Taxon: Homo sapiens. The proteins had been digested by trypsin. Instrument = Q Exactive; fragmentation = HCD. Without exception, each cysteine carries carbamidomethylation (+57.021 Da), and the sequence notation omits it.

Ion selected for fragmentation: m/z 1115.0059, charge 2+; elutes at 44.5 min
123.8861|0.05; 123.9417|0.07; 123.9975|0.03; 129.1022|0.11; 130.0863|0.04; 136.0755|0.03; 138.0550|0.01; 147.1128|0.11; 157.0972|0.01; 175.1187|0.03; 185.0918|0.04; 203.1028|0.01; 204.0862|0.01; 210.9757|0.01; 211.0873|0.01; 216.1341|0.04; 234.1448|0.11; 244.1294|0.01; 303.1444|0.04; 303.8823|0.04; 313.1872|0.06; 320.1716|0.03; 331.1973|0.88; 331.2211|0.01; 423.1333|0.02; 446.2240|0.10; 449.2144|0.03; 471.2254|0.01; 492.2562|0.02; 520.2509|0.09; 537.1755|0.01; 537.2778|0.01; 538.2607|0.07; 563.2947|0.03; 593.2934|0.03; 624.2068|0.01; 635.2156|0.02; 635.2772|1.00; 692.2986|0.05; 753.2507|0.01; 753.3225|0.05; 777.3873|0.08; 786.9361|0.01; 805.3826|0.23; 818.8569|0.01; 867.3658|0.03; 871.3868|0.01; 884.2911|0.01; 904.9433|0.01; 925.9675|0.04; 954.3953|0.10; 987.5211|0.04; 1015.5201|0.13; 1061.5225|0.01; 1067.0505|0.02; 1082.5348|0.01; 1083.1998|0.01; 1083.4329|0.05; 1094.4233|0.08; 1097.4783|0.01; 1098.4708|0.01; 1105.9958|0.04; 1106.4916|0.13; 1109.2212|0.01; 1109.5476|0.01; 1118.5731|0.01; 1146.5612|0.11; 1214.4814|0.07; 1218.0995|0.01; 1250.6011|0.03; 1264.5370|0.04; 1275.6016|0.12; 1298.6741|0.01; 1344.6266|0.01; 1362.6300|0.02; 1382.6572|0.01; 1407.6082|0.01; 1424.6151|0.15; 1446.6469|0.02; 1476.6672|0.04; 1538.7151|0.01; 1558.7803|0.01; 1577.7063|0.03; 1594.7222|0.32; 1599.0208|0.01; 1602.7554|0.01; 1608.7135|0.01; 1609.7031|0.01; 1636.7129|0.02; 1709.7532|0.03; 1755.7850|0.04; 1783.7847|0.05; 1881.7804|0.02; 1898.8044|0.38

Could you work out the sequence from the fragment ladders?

From precursor m/z 1115.0059 and charge 2+, the neutral mass comes to 2227.997 Da.

In the y series, reading runs from the C-terminus and begins at water plus a proton (19.018):
y1 147.1128: +128.0950 = K
y2 234.1448: +87.0320 = S
y3 331.1973: +97.0525 = P
y4 446.2240: +115.0267 = D
y5 593.2934: +147.0694 = F
y6 753.3225: +160.0291 = C(+57.02)
y7 867.3658: +114.0433 = N
y8 954.3953: +87.0295 = S
y9 1083.4329: +129.0376 = E
y10 1214.4814: +131.0485 = M
y12 1424.6151: +210.1337 = a gap that could be L/I + P
y14 1594.7222: +170.1071 = a gap that could be A + V, or G + L/I
y15 1709.7532: +115.0310 = maybe D
Delta (MH+ - last y): 519.25 = unidentified residues

b series, N-terminal end first, starting from the mass of a proton (1.007):
b2 320.1716: +319.1643 = a gap that could be R + Y
b3 449.2144: +129.0428 = E
b4 520.2509: +71.0365 = A
b5 635.2772: +115.0263 = maybe D
b6 692.2986: +57.0214 = G
b7 805.3826: +113.0840 = L/I
b9 1015.5201: +210.1375 = a gap that could be L/I + P
b10 1146.5612: +131.0411 = M
b11 1275.6016: +129.0404 = E
b12 1362.6300: +87.0284 = S
b13 1476.6672: +114.0372 = N
b14 1636.7129: +160.0457 = C(+57.02)
b15 1783.7847: +147.0718 = F
b16 1898.8044: +115.0197 = D
The whole peptide (MH+ - H2O) lies 312.19 above the last b ion, matching maybe R + R

Putting the steps together: <319.1643>EA<115.0263>GL<210.1375>MESNCFDPSK. This is not a full sequence. Each L may be isoleucine.

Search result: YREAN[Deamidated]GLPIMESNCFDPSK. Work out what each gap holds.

The gap of 319.1643 is YR, calculated 319.164.
The gap of 115.0263 is N[Deamidated], calculated 115.027.
The gap of 210.1375 is PI, calculated 210.137.
Whole peptide: calculated 2227.988 Da, measured 2227.997.

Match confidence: 0.99
Marked peaks: 147.1128 is y1, 234.1448 is y2, 331.1973 is y3, 446.2240 is y4, 593.2934 is y5, 753.3225 is y6, 867.3658 is y7, 954.3953 is y8, 1083.4329 is y9, 1214.4814 is y10, 1424.6151 is y12, 1594.7222 is y14, 1709.7532 is y15, 320.1716 is b2, 449.2144 is b3, 520.2509 is b4, 635.2772 is b5, 692.2986 is b6, 805.3826 is b7, 1015.5201 is b9, 1146.5612 is b10, 1275.6016 is b11, 1362.6300 is b12, 1476.6672 is b13, 1636.7129 is b14, 818.8569 is b14(2+), 1783.7847 is b15, 1898.8044 is b16, 129.1022 is y1-H2O, 130.0863 is y1-NH3, 216.1341 is y2-H2O, 313.1872 is y3-H2O, 1577.7063 is y14-NH3, 303.1444 is b2-NH3, 1344.6266 is b12-H2O, 1881.7804 is b16-NH3, 492.2562 is a4, 777.3873 is a7, 987.5211 is a9, 1608.7135 is a14, 1755.7850 is a15, 1105.9958 is prec-H2O(2+), 1106.4916 is prec-NH3(2+), 157.0972 is int(PS-CO), 185.0918 is int(PS), 423.1333 is int(CFD), 471.2254 is int(PIME), 537.1755 is int(NCFD), 136.0755 is immonium Y, 1609.7031 is a14 13C